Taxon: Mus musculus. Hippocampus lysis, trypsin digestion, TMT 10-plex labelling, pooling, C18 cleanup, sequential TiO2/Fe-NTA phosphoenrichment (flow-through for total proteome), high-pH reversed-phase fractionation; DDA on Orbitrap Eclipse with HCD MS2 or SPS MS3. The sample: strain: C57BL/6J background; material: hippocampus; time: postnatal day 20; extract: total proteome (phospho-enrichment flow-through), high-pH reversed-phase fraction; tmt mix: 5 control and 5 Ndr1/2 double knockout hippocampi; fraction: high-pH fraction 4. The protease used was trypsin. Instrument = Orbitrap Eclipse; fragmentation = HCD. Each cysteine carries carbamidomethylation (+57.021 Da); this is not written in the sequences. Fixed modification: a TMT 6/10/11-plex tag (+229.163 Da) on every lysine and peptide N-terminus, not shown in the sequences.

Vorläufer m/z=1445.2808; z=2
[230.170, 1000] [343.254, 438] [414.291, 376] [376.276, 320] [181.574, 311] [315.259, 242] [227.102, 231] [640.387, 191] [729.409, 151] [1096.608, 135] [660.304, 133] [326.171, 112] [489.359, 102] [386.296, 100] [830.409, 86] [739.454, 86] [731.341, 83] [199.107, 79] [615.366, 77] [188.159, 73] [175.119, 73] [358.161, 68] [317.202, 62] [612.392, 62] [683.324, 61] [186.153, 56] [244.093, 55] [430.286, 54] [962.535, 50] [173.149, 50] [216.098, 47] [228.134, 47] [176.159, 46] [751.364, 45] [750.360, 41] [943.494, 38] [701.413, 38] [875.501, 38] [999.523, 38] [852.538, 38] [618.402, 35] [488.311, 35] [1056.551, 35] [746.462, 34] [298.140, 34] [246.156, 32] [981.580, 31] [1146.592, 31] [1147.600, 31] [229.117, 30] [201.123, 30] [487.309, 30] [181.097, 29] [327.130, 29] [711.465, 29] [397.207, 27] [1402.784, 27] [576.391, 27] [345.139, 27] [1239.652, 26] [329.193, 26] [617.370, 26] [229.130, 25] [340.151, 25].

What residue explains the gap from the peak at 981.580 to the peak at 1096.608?
Here the gap is 115.028, a match for aspartate (D) with its residue mass of 115.027.

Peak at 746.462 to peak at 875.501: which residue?
The gap amounts to 129.039; the matching residue is glutamate (E) at residue mass 129.043.

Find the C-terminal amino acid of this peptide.
K, lysine.

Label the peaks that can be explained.
tag ion 230.170; int. APE 298.140; a1 315.259; int. PEV 326.171; int. NTE-H2O 327.130; int. LED-H2O 340.151; b1 343.254; int. NTE 345.139; int. LED 358.161; y1 376.276; a2 386.296; int. APEV 397.207; b2 414.291; y2 489.359; a4 612.392; y3 618.402; b4 640.387; int. PEVLED 683.324; a5 711.465; b5 739.454; y4 746.462; b6 852.538; y5 875.501; y6 962.535; b7 981.580; b8 1096.608

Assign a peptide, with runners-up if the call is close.
1. LAPEVLEDLVQNTEFSEQELK 99%

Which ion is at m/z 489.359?
m/z 489.359 is due to y2, that is, the last 2 residues (LK), charge 1+.